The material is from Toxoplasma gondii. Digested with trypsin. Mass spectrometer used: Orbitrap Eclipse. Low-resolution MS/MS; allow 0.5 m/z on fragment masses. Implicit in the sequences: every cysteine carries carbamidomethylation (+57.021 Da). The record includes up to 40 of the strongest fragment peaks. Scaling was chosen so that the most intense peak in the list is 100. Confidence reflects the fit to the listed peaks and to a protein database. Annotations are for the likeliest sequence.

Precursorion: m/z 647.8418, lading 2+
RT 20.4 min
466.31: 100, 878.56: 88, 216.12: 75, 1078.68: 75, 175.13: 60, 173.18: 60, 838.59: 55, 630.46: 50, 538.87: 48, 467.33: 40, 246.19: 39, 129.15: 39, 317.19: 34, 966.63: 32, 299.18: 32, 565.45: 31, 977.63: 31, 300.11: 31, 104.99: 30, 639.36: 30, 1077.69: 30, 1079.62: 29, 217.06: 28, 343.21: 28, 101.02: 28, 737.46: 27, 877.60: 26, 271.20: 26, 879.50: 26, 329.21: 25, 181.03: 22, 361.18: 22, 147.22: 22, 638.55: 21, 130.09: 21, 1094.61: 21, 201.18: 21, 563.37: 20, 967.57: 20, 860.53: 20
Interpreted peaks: 175.13: y1 +R, 466.31: y4 +PPP, 565.45: y5 +V, 737.46: y7 +GD, 838.59: y8 +T, 966.63: y9 +Q, 1094.61: y10 +Q, 201.18: b2 +SI, 329.21: b3 +Q, 1077.69: y10-NH3, 173.18: a2, 467.33: y4 iso1, 967.57: y9 iso1
What it could be: {"SIQQTGDVPPPR": "99%"}
Modified residues: none; Formula: C55H91N17O19; Theoretical neutral mass: 1293.6677 Da; Precursor mass error: +1.0 ppm; From protein: Serine/threonine-protein phosphatase (TGME49_290170, S8GHS2); Protein's organism: Toxoplasma gondii; Neutral mass: 1293.669 Da